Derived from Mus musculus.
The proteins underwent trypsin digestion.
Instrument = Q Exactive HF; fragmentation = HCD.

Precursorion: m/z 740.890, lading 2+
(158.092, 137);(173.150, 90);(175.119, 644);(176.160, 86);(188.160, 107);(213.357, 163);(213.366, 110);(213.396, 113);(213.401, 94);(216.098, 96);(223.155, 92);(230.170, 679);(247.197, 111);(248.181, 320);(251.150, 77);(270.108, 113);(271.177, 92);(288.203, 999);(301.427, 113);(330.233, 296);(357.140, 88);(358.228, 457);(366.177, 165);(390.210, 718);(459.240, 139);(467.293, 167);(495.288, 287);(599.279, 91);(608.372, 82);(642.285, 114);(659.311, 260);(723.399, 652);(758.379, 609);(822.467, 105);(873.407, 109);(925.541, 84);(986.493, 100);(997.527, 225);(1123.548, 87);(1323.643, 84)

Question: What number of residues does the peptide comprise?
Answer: 11 residues.

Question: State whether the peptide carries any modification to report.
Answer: Yes. Present: a TMT 6/10/11-plex tag on the N-terminus.

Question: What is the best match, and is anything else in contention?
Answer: [+229.1629]-QHLDVPGDSQR
Reliability: 99%

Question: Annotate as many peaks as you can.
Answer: y1 (175.119), y3 (390.210), y6 (659.311), y7 (758.379), y8 (873.407), y9 (986.493), y10 (1123.548), b1 (358.228), b2 (495.288), b3 (608.372), b4 (723.399), b5 (822.467), y1-NH3 (158.092), y6-NH3 (642.285), a1 (330.233), a2 (467.293), internal-SQ (216.098), internal-HL-CO (223.155), internal-HL (251.150), internal-PGD (270.108), internal-PGDS (357.140), internal-HLD (366.177), cleaved tag (230.170)

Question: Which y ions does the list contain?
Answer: y1, y3, y6, y7, y8, y9 and y10.

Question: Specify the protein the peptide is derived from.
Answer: Sorbin and SH3 domain-containing protein 2 (Sorbs2, Q3UTJ2), residues 420 to 430.

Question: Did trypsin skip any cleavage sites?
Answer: It has none.